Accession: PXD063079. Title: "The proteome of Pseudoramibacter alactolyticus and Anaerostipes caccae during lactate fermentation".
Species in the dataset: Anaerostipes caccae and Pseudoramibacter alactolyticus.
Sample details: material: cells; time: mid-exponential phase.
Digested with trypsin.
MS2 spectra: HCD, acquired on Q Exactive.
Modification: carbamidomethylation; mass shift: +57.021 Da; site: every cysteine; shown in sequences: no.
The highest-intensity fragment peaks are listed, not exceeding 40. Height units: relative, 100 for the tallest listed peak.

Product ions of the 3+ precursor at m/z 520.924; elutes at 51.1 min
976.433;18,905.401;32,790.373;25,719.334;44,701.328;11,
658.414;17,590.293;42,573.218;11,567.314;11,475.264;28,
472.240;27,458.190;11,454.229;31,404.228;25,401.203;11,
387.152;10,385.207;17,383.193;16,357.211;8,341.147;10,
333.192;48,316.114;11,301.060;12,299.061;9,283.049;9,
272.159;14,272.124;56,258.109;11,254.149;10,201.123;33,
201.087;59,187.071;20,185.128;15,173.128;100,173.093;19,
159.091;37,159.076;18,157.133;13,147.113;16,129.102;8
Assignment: SIAEALADAEDAAWK
Probability: 0.99
PTMs: none | Chemical formula: C68H105N17O25 | Matched intensity: 90% | Bond coverage: 13 of 14 | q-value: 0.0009 | Organism: Pseudoramibacter alactolyticus | Order taken from the database: S1-I2
Matched peaks: 147.113 = y1 +K | 333.192 = y2 +W | 404.228 = y3 +A | 475.264 = y4 +A | 590.293 = y5 +D | 719.334 = y6 +E | 790.373 = y7 +A | 905.401 = y8 +D | 976.433 = y9 +A | 201.123 = b2 +SI | 272.159 = b3 +A | 401.203 = b4 +E | 472.240 = b5 +A | 129.102 = y1-H2O | 701.328 = y6-H2O | 254.149 = b3-H2O | 383.193 = b4-H2O | 454.229 = b5-H2O | 567.314 = b6-H2O | 173.128 = a2 | 157.133 = internal-IA-CO | 159.076 = internal-AD-CO | 173.093 = internal-AE-CO | 185.128 = internal-IA | 187.071 = internal-AD | 201.087 = internal-AE | 258.109 = internal-ADA | 272.124 = internal-AEA | 316.114 = internal-DAE | 385.207 = internal-IAEA | 387.152 = internal-ADAE | 159.091 = immonium W